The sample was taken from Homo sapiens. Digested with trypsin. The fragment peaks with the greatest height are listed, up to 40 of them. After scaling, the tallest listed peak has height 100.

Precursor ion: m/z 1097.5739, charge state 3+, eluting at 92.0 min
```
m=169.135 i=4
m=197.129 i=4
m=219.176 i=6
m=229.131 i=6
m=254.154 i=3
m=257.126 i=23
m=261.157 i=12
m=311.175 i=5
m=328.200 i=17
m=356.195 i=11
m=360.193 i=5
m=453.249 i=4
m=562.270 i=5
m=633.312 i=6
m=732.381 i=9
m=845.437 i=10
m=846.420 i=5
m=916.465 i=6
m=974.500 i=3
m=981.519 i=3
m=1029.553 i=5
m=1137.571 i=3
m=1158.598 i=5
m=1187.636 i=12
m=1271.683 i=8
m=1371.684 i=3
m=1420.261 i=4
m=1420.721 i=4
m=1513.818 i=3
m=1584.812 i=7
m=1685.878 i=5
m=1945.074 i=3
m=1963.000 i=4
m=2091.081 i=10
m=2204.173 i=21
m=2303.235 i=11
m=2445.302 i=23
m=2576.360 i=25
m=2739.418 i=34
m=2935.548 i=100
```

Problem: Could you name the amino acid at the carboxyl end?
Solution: Lysine (K)

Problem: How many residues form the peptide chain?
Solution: Residue count: 32.

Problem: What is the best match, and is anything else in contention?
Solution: VGAGAPVYMAAVLEYLTAEILELAGNAARDNK (99%)

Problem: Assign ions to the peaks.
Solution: {"y(27)+": 2935.548, "y(25)+": 2739.418, "y(24)+": 2576.360, "int NAA": 257.126, "y(23)+": 2445.302, "y(20)+": 2204.173, "a(5)+": 328.200, "y(2)+": 261.157, "y(22)++": 1187.636, "y(21)+": 2303.235, "b(5)+": 356.195, "y(19)+": 2091.081, "y(8)+": 845.437, "y(12)+": 1271.683, "y(9)+": 916.465, "int PVYMAA": 633.312, "y(10)+": 1029.553, "y(16)+": 1685.878, "int PVYMA": 562.270, "int PVY": 360.193, "b(9)+": 846.420, "y(11)+": 1158.598, "int PV": 197.129, "int PV-CO": 169.135, "b(6)+": 453.249, "y(14)+": 1513.818, "y(18)++": 981.519}

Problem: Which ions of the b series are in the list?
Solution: b5, b6 and b9.

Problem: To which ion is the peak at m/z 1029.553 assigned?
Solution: m/z 1029.553 = y(10)+; the last 10 residues (LAGNAARDNK), charge 1+.

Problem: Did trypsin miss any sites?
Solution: Cleavage did not occur after R29; the total is 1.